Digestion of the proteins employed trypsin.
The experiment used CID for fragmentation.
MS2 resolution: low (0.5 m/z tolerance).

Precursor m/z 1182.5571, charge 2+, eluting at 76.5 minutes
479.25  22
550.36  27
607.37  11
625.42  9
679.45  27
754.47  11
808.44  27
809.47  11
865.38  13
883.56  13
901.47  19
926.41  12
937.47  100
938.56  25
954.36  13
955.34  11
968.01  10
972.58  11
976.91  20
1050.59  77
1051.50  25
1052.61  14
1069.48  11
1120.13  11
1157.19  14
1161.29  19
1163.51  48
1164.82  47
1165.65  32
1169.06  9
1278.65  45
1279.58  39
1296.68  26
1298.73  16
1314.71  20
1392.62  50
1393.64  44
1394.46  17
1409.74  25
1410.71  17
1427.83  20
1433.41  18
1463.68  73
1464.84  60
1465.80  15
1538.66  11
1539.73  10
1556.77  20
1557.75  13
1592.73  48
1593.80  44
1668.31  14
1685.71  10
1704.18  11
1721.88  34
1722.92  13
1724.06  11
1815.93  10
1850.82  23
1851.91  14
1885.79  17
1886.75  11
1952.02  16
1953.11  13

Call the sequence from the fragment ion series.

Given a precursor m/z of 1182.5571 and a charge of 2+, the neutral mass equals 2363.100 Da.

For the y series, read from the C-terminus and start from water plus a proton (19.018):
y(n) 479.25: +460.23 = a gap, left open
y(n) 550.36: +71.11 = A
y(n) 679.45: +129.09 = E
y(n) 808.44: +128.99 = E
y(n) 937.47: +129.03 = E
y(n) 1050.59: +113.12 = L/I
y(n) 1163.51: +112.92 = L/I
y(n) 1278.65: +115.14 = D
y(n) 1392.62: +113.97 = N
y(n) 1463.68: +71.06 = A
y(n) 1592.73: +129.05 = E
y(n) 1721.88: +129.15 = E
y(n) 1850.82: +128.94 = E
y(n) 1952.02: +101.20 = T
Delta (MH+ - last y): 412.09 = a gap, left open

Start at 1.007 (a proton) and follow the b series from the N-terminus:
b(n) 901.47: +900.46 = a gap, left open
b(n) 972.58: +71.11 = A
b(n) 1314.71: +342.13 = a gap that may be R + W (this step gives no order)
b(n) 1427.83: +113.12 = L/I
b(n) 1556.77: +128.94 = E
b(n) 1685.71: +128.94 = E
b(n) 1885.79: +200.08 = a gap that may be A + E, or C + P, or L/I + S, or T + V (this step gives no order)
Remainder from the last b ion to MH+ minus water: 460.31 = a gap, left open

Result: <gap 412.09>TEEEANDLLEEEA<gap 460.23>, incomplete where a mass is shown. Leu and Ile weigh the same, so both are written L.

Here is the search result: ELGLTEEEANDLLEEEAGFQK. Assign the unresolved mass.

412.09 Da is ELGL, whose residues add up to 412.232.
460.23 Da is GFQK, whose residues add up to 460.243.
Its calculated mass is 2363.102 Da, and the precursor gives 2363.100.

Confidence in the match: high
Ions assigned: 479.25 is y4 | 550.36 is y5 | 625.42 is b6-H2O | 679.45 is y6 | 754.47 is b7-H2O | 808.44 is y7 | 809.47 is y7 M+1 | 883.56 is b8-H2O | 901.47 is b8 | 926.41 is y16(2+) | 937.47 is y8 | 938.56 is y8 M+1 | 972.58 is b9 | 1050.59 is y9 | 1051.50 is y9 M+1 | 1069.48 is b10-NH3 | 1163.51 is y10 | 1278.65 is y11 | 1279.58 is y11 M+1 | 1296.68 is b12-H2O | 1314.71 is b12 | 1392.62 is y12 | 1393.64 is y12 M+1 | 1409.74 is b13-H2O | 1427.83 is b13 | 1463.68 is y13 | 1464.84 is y13 M+1 | 1538.66 is b14-H2O | 1556.77 is b14 | 1557.75 is b14 M+1 | 1592.73 is y14 | 1593.80 is y14 M+1 | 1685.71 is b15 | 1721.88 is y15 | 1722.92 is y15 M+1 | 1850.82 is y16 | 1851.91 is y16 M+1 | 1885.79 is b17 | 1886.75 is b17 M+1 | 1952.02 is y17 | 1953.11 is y17 M+1